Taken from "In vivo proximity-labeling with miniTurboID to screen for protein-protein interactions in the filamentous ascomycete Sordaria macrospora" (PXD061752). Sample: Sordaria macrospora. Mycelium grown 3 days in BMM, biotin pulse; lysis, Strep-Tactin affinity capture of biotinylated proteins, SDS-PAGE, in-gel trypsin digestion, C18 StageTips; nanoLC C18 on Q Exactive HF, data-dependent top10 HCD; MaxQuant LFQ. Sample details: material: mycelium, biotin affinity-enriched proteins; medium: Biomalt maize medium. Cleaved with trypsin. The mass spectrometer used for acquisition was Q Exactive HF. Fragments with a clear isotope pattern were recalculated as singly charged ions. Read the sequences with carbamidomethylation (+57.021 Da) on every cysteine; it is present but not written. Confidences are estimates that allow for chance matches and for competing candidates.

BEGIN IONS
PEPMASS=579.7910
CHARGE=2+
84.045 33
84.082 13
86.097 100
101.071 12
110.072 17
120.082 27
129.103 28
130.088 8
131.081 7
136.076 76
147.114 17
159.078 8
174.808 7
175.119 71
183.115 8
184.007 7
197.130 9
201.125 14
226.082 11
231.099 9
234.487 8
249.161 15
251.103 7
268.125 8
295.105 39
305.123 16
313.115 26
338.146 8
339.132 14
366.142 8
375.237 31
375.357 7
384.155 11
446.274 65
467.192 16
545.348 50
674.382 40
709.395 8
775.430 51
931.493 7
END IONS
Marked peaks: y1 175.119, y3 375.237, y4 446.274, y5 545.348, y6 674.382, y7 775.430, b2 226.082, b3 313.115, b4 384.155, b3-18 295.105, b4-18 366.142, b5-18 467.192, a1 84.045, SA-28 internal 131.081, SA internal 159.078, SL internal 201.125, TE internal 231.099, immonium L/I 86.097, immonium Q 101.071
Assignment: [Gln->pyro-Glu]-QNSATEVASLR, 0.99
Chemical formula: C47H79N15O19
Precursor mass error: -0.2 ppm
Taxon: Sordaria macrospora
Measured neutral mass: 1157.567 Da